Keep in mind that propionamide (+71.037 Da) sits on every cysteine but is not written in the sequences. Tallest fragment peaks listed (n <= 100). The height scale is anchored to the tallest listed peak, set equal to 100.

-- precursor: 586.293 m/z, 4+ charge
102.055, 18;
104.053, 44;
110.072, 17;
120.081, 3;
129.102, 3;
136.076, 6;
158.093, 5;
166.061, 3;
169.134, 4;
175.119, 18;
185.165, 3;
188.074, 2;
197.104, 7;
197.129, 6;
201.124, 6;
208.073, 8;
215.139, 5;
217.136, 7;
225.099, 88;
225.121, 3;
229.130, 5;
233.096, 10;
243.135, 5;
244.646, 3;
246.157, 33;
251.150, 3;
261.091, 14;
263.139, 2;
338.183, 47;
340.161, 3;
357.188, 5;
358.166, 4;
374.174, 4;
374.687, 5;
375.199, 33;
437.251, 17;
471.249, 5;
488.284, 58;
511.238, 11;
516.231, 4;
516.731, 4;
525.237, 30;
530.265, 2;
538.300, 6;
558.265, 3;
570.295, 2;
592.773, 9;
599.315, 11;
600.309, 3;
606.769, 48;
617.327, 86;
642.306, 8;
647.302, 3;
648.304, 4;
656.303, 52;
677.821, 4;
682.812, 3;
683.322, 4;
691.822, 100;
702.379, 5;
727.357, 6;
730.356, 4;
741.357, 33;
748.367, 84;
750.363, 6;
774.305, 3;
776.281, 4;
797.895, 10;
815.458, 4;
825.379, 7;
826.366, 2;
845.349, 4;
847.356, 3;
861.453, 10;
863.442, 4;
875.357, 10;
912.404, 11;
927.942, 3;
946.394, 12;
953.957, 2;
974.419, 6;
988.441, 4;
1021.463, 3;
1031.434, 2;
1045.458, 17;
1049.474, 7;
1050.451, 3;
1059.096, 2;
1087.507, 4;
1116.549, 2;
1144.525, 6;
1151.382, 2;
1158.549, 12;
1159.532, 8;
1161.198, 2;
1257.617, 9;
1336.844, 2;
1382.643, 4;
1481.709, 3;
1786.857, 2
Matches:
#1 SHIVTGDDSHYVAVIMELEAR: 99%
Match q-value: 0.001
Order taken from the database: S1-H2, G6-D8
Peak identities:
- 102.055: imm(E)
- 104.053: imm(M)
- 110.072: imm(H)
- 136.076: imm(Y)
- 158.093: y1-NH3
- 175.119: y1
- 197.104: a2
- 201.124: internal VT
- 215.139: internal EL-CO
- 225.099: b2
- 229.130: y2-NH3
- 233.096: internal ME-CO
- 243.135: internal EL
- 244.646: y4^2+
- 246.157: y2
- 251.150: internal HI
- 261.091: internal ME
- 263.139: internal YV
- 338.183: b3
- 357.188: y3-H2O
- 374.174: internal IME
- 374.687: y6^2+
- 375.199: y3
- 437.251: b4
- 488.284: y4
- 516.231: b10-H2O^2+
- 516.731: b10-H2O^2+ isotope
- 525.237: b10^2+
- 538.300: b5
- 599.315: y5-H2O
- 606.769: b11^2+
- 617.327: y5
- 647.302: b12-H2O^2+
- 656.303: b12^2+
- 682.812: b13-H2O^2+
- 691.822: b13^2+
- 730.356: y6-H2O
- 741.357: b14^2+
- 748.367: y6
- 797.895: b15^2+
- 825.379: b8
- 861.453: y7
- 912.404: b9
- 927.942: b17^2+
- 1049.474: b10
- 1382.643: b13
- 1481.709: b14
- 1786.857: y16-H2O

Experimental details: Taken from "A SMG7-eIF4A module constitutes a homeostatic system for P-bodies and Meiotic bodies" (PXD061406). The sample comes from Arabidopsis thaliana. The protease used was trypsin. Tandem mass spectra were obtained on LTQ Orbitrap Elite by means of HCD fragmentation.